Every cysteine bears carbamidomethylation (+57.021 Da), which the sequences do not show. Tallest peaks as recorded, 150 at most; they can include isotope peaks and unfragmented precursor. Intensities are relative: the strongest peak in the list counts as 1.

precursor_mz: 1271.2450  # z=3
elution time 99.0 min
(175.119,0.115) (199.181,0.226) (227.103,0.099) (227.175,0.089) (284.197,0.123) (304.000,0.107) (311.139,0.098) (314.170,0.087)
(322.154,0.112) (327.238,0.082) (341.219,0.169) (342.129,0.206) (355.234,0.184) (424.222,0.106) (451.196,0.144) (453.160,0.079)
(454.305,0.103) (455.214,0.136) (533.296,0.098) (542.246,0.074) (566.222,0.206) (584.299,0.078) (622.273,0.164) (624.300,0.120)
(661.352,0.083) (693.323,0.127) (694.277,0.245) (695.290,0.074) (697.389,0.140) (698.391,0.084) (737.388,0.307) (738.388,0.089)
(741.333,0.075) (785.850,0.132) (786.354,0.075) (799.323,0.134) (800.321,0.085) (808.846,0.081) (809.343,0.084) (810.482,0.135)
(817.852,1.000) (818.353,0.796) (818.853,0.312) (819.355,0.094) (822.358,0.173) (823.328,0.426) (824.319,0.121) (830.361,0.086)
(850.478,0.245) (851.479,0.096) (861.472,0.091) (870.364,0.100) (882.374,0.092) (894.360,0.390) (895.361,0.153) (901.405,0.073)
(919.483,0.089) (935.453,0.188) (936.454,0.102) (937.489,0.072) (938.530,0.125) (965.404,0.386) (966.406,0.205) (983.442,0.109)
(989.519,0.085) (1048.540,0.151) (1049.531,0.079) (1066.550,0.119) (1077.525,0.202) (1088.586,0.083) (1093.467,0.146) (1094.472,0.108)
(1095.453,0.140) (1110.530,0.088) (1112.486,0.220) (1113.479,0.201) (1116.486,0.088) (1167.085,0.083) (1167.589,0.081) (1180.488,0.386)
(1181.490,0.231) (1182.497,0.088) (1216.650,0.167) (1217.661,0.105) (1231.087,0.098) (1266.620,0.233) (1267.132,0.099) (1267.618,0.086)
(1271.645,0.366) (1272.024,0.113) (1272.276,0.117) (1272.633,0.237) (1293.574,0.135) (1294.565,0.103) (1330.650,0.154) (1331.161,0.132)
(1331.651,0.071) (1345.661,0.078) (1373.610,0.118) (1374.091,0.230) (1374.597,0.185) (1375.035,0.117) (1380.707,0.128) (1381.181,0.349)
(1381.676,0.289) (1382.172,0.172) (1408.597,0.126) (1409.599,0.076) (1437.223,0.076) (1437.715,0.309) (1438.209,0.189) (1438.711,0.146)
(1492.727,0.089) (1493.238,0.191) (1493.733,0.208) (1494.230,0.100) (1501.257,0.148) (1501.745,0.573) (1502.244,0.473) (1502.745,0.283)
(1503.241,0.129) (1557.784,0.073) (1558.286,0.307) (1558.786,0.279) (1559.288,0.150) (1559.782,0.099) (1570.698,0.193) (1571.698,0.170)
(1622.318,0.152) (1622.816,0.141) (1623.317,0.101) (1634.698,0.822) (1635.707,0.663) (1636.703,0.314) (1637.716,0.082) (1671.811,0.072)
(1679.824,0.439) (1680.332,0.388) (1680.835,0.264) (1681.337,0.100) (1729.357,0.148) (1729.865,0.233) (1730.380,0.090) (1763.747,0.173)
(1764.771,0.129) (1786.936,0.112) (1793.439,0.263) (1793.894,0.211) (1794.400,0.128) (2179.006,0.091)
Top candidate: YFLAELLSEPNQTENDALEPEDLSQAAEQDEM(ox)R - near certain
PTMs: oxidation on M32
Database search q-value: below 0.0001
Taxon: Bos taurus
Observed mass: 3810.713 Da
Marked peaks:
175.119: y1
311.139: b2
314.170: int LAE
322.154: y2
342.129: int PED
424.222: b3
451.196: y3
455.214: int PEDL
542.246: int PEDLS
566.222: y4
624.300: b5
694.277: y5
737.388: b6
738.388: b6 isotope
785.850: y14-64^2+
786.354: y14-64^2+ isotope
808.846: y14-18^2+
809.343: y14-18^2+ isotope
817.852: y14^2+
818.353: y14^2+ isotope
818.853: y14^2+ 2nd isotope
819.355: y14^2+ 3rd isotope
823.328: y6
830.361: y7-64
850.478: b7
851.479: b7 isotope
882.374: y15^2+
894.360: y7
895.361: y7 isotope
901.405: y8-64
919.483: b8-18
937.489: b8
965.404: y8
966.406: y8 isotope
1048.540: b9-18
1066.550: b9
1093.467: y9
1094.472: y9 isotope
1116.486: y10-64
1180.488: y10
1181.490: y10 isotope
1182.497: y10 2nd isotope
1293.574: y11
1373.610: y24^2+
1408.597: y12
1409.599: y12 isotope
1570.698: y14-64
1571.698: y14-64 isotope
1634.698: y14
1635.707: y14 isotope
1636.703: y14 2nd isotope
1637.716: y14 3rd isotope
1763.747: y15

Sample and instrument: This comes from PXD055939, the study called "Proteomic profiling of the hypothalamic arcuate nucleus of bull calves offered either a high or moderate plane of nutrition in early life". The specimen is from Bos taurus. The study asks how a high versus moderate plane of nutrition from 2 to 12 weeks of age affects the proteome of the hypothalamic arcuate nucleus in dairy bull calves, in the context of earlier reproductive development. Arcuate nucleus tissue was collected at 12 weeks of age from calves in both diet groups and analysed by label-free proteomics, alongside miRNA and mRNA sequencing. The sample: material: hypothalamic arcuate nucleus. Protein cleavage by trypsin. The measurements used Q Exactive HF as the mass spectrometer and HCD for fragmentation.